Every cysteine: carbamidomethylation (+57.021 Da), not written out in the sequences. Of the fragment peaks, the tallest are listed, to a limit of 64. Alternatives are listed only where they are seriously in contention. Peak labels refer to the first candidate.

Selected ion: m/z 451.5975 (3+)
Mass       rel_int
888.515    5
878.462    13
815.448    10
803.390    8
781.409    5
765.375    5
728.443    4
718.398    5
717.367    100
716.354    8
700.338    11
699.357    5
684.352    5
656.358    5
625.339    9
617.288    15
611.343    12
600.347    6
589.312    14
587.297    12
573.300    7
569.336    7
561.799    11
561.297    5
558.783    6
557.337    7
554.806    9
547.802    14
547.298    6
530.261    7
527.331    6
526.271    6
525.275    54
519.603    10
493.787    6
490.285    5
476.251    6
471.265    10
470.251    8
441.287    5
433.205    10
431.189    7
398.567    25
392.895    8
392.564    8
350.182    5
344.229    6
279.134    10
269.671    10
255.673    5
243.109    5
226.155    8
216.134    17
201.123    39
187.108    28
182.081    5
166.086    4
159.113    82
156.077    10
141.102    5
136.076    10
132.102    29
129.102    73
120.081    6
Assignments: 132.102 y1 | 718.398 y6 | 815.448 y7 | 569.336 y10 2+ | 216.134 b2 | 344.229 b3 | 441.287 b4 | 269.671 b5 2+ | 490.285 b9 2+ | 554.806 b10 2+ | 611.343 b11 2+
Shortlist: {"SKKPPPSKEELL": "strong, 90%"}
Chemical formula: C61H105N15O19
Theoretical neutral mass: 1351.7711 Da
Matched intensity: 13%
Cleavages seen: 8 of 11
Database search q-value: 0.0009
Observed mass: 1351.771 Da
Cleavage: one end was not made by the enzyme
Residues the ladder does not order: S1-K2, S7-E9

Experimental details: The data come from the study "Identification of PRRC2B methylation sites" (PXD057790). Source organism: Homo sapiens. Protease: chymotrypsin. MS2 spectra: HCD, acquired on Q Exactive.